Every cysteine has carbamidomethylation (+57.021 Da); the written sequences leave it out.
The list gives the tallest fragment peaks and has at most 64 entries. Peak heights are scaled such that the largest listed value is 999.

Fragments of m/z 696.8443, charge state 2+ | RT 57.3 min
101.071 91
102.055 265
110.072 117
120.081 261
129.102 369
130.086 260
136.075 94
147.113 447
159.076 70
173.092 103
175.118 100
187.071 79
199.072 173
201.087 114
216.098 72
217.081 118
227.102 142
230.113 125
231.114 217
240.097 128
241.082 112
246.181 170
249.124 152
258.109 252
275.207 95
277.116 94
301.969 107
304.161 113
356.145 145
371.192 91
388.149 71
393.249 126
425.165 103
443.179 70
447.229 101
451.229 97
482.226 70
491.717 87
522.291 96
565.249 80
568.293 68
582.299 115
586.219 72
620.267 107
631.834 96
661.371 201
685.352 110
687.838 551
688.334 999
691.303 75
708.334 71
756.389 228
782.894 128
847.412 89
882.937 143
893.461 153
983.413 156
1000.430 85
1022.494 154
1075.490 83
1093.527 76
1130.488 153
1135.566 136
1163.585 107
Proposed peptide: QEIEHAYEFVK
Reliability: 0.99
Modifications: none
Calculated monoisotopic mass: 1391.6721 Da
Share of listed intensity explained: 69%
Labelled peaks:
101.071 91 a1
102.055 265 Imm-E
110.072 117 Imm-H
120.081 261 Imm-F
129.102 369 y1-H2O
130.086 260 y1-NH3
136.075 94 Imm-Y
147.113 447 y1
159.076 70 ?
173.092 103 ?
175.118 100 ?
187.071 79 ?
199.072 173 ?
201.087 114 ?
216.098 72 ?
217.081 118 ?
227.102 142 ?
230.113 125 a2
231.114 217 ?
240.097 128 b2-H2O
241.082 112 b2-NH3
246.181 170 y2
249.124 152 int(EF-CO)
258.109 252 b2
275.207 95 ?
277.116 94 int(EF)
301.969 107 ?
304.161 113 ?
356.145 145 ?
371.192 91 b3
388.149 71 ?
393.249 126 y3
425.165 103 ?
443.179 70 ?
447.229 101 y7^2
451.229 97 int(IEHA)
482.226 70 b4-H2O
491.717 87 b8-H2O^2
522.291 96 y4
565.249 80 b9-H2O^2
568.293 68 y9^2
582.299 115 ?
586.219 72 ?
620.267 107 b5-NH3
631.834 96 ?
661.371 201 ?
685.352 110 y5
687.838 551 precursor-H2O^2
688.334 999 precursor-NH3^2
691.303 75 b6-NH3
708.334 71 b6
756.389 228 y6
782.894 128 ?
847.412 89 ?
882.937 143 ?
893.461 153 y7
983.413 156 b8-NH3
1000.430 85 b8
1022.494 154 y8
1075.490 83 ?
1093.527 76 ?
1130.488 153 b9-NH3
1135.566 136 y9
1163.585 107 ?

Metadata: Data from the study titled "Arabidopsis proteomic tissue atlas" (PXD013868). Organism(s): Arabidopsis thaliana. Experimental condition: strain: Columbia-0; genotype: wild type. Peptides were generated by digestion with trypsin. Note that the data were acquired on Q Exactive HF with HCD fragmentation.